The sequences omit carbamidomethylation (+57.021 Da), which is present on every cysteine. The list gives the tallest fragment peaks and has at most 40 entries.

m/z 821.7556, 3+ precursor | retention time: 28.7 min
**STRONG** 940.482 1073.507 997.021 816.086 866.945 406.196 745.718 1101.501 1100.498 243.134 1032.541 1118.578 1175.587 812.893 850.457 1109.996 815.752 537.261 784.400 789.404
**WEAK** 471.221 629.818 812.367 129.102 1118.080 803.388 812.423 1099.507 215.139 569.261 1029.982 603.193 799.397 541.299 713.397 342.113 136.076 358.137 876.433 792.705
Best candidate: LDGNAIFFQAKGVHDHPRPESK
Reliability: strong
Modifications: none | Elemental formula: C110H167N33O32 | Calculated mass: 2462.2455 Da | Precursor error: -0.2 ppm | Bonds covered: 9 of 21 | Stretches of unproven order: G3-N4, F8-K11, G12-D15, P17-K22
Matched peaks: y1-H2O at 129.102 | int. DGNA at 358.137 | b5 at 471.221 | y11²⁺ at 629.818 | y6 at 713.397 | y20³⁺ at 745.718 | y14-H2O²⁺ at 784.400 | parent-H2O³⁺ at 815.752 | parent-NH3³⁺ at 816.086 | y7 at 850.457 | y15²⁺ at 866.945 | y16²⁺ at 940.482 | y17²⁺ at 997.021 | y18²⁺ at 1032.541 | y20²⁺ at 1118.080 | y20²⁺ 13C at 1118.578 | y21²⁺ at 1175.587

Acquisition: Sample details: run type: standard. Fragmentation mode: HCD. Sample: chemically synthesised peptides.